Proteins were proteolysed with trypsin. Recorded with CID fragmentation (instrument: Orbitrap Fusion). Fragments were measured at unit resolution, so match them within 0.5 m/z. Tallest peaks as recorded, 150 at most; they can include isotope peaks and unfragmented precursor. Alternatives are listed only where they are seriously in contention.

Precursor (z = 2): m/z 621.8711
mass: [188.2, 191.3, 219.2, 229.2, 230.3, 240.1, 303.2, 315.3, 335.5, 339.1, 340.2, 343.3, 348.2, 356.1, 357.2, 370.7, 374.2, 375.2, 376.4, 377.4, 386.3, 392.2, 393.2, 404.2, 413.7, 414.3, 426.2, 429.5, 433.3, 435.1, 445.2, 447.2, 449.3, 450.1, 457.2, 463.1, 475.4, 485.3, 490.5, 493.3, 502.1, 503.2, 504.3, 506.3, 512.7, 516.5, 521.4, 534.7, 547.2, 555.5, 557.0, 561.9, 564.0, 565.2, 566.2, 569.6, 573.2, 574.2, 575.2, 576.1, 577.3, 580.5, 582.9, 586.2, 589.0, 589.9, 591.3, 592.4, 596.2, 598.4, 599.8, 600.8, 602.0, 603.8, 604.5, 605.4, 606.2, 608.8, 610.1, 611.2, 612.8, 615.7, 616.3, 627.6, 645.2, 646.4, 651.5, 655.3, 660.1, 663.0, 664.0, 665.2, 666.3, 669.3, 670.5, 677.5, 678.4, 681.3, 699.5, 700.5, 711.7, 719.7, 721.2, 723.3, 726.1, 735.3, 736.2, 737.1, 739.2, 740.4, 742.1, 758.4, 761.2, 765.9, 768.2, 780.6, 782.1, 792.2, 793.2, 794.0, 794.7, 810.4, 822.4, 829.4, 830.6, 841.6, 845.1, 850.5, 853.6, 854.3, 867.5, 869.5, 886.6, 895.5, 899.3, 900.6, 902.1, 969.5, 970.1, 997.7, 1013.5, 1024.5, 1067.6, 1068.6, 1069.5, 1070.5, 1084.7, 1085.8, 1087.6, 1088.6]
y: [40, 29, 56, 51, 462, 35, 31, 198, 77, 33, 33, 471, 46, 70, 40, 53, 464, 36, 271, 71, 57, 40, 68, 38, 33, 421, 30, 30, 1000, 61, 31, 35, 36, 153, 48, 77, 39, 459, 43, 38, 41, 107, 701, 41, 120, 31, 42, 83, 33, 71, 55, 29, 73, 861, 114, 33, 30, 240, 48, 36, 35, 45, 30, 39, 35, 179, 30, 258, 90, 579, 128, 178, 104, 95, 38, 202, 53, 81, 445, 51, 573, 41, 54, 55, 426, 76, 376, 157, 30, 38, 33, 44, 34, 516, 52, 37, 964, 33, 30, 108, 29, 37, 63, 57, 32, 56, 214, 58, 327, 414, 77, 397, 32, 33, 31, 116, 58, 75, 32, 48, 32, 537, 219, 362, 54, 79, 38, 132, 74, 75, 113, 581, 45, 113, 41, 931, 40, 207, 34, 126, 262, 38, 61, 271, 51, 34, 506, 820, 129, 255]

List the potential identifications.
[TMT6plex]-LAALAAEQAR (prob. 99%)

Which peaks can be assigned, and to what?
a1 315.3; b1 343.3; y3 374.2; y3 isotope 375.2; a2 386.3; b2 414.3; b3 485.3; y4 503.2; y5 574.2; y5 isotope 575.2; b4 598.4; p-H2O++ 612.8; y6 645.2; y6 isotope 646.4; b5-H2O 651.5; b5 669.3; b5 isotope 670.5; b6 740.4; y7 758.4; y8 829.4; y8 isotope 830.6; b7 869.5; y9 900.6; b8 997.7; b9 1068.6; b9 isotope 1069.5

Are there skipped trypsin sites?
Missed cleavages: none.

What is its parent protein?
Calpain-type cysteine protease ADL1 (PAPYR_1126, A0ABQ8V085), residues 1569 to 1578.